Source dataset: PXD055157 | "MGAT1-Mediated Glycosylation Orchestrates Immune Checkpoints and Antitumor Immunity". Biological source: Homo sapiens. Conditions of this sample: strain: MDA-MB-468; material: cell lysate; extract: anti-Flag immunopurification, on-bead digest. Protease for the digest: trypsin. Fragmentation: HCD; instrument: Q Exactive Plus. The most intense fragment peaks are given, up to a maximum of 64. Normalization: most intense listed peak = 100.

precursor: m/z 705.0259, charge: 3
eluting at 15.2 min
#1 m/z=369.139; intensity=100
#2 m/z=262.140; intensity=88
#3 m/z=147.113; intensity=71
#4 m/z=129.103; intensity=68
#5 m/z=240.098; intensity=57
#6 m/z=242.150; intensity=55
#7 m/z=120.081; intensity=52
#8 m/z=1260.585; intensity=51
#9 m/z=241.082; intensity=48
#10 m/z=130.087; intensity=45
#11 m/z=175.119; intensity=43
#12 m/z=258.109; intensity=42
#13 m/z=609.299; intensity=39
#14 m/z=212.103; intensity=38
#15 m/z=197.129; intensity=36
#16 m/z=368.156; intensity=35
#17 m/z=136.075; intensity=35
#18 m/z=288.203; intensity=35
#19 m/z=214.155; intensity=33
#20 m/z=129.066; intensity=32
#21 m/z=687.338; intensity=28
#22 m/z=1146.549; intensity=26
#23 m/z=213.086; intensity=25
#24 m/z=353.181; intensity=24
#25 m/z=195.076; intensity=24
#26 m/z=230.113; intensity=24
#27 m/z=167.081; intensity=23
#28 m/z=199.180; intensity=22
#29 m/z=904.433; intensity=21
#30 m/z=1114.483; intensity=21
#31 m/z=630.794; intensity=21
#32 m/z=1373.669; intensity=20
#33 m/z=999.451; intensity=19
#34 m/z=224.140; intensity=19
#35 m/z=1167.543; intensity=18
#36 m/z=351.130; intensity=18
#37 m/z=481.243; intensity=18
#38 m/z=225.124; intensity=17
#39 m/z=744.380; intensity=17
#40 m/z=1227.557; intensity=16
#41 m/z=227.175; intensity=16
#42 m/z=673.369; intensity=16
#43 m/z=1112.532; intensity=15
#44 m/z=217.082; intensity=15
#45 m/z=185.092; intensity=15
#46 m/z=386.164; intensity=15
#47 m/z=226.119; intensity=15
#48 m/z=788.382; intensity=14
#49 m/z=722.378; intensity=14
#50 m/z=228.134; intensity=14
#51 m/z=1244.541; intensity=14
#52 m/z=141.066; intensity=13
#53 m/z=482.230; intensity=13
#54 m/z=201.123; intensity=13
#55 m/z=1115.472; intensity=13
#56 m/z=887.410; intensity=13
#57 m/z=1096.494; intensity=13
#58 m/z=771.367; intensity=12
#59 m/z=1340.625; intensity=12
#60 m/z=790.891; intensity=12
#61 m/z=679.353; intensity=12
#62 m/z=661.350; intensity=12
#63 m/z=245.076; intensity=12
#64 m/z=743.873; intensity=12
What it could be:
* QEQLQLINNQLREEDDK	very strong, 99%
PTMs: none
Chemical formula: C87H145N27O34
Stretches of unproven order: Q1-E2, L4-Q5, N9-Q10, L11-D15
Annotation:
#1 m/z=369.139; intensity=100; assignment=b3-NH3+
#2 m/z=262.140; intensity=88; assignment=y2+
#3 m/z=147.113; intensity=71; assignment=y1+
#4 m/z=129.103; intensity=68; assignment=y1-H2O+
#5 m/z=240.098; intensity=57; assignment=b2-H2O+
#6 m/z=242.150; intensity=55; assignment=int QL
#7 m/z=120.081; intensity=52; assignment=?
#8 m/z=1260.585; intensity=51; assignment=y10+
#9 m/z=241.082; intensity=48; assignment=b2-NH3+
#10 m/z=130.087; intensity=45; assignment=y1-NH3+
#11 m/z=175.119; intensity=43; assignment=?
#12 m/z=258.109; intensity=42; assignment=b2+
#13 m/z=609.299; intensity=39; assignment=b5-H2O+
#14 m/z=212.103; intensity=38; assignment=?
#15 m/z=197.129; intensity=36; assignment=?
#16 m/z=368.156; intensity=35; assignment=b3-H2O+
#17 m/z=136.075; intensity=35; assignment=?
#18 m/z=288.203; intensity=35; assignment=?
#19 m/z=214.155; intensity=33; assignment=int QL-CO
#20 m/z=129.066; intensity=32; assignment=?
#21 m/z=687.338; intensity=28; assignment=y11++
#22 m/z=1146.549; intensity=26; assignment=y9+
#23 m/z=213.086; intensity=25; assignment=?
#24 m/z=353.181; intensity=24; assignment=?
#25 m/z=195.076; intensity=24; assignment=?
#26 m/z=230.113; intensity=24; assignment=a2+
#27 m/z=167.081; intensity=23; assignment=?
#28 m/z=199.180; intensity=22; assignment=int LI-CO
#29 m/z=904.433; intensity=21; assignment=y7+
#30 m/z=1114.483; intensity=21; assignment=?
#31 m/z=630.794; intensity=21; assignment=y10++
#32 m/z=1373.669; intensity=20; assignment=y11+
#33 m/z=999.451; intensity=19; assignment=?
#34 m/z=224.140; intensity=19; assignment=?
#35 m/z=1167.543; intensity=18; assignment=?
#36 m/z=351.130; intensity=18; assignment=?
#37 m/z=481.243; intensity=18; assignment=b4-H2O+
#38 m/z=225.124; intensity=17; assignment=?
#39 m/z=744.380; intensity=17; assignment=y12++ isotope
#40 m/z=1227.557; intensity=16; assignment=?
#41 m/z=227.175; intensity=16; assignment=int LI
#42 m/z=673.369; intensity=16; assignment=?
#43 m/z=1112.532; intensity=15; assignment=?
#44 m/z=217.082; intensity=15; assignment=int ED-CO
#45 m/z=185.092; intensity=15; assignment=?
#46 m/z=386.164; intensity=15; assignment=b3+
#47 m/z=226.119; intensity=15; assignment=?
#48 m/z=788.382; intensity=14; assignment=?
#49 m/z=722.378; intensity=14; assignment=b6-H2O+
#50 m/z=228.134; intensity=14; assignment=int IN
#51 m/z=1244.541; intensity=14; assignment=?
#52 m/z=141.066; intensity=13; assignment=?
#53 m/z=482.230; intensity=13; assignment=b4-NH3+
#54 m/z=201.123; intensity=13; assignment=?
#55 m/z=1115.472; intensity=13; assignment=?
#56 m/z=887.410; intensity=13; assignment=y7-NH3+
#57 m/z=1096.494; intensity=13; assignment=?
#58 m/z=771.367; intensity=12; assignment=?
#59 m/z=1340.625; intensity=12; assignment=?
#60 m/z=790.891; intensity=12; assignment=?
#61 m/z=679.353; intensity=12; assignment=?
#62 m/z=661.350; intensity=12; assignment=?
#63 m/z=245.076; intensity=12; assignment=int ED
#64 m/z=743.873; intensity=12; assignment=y12++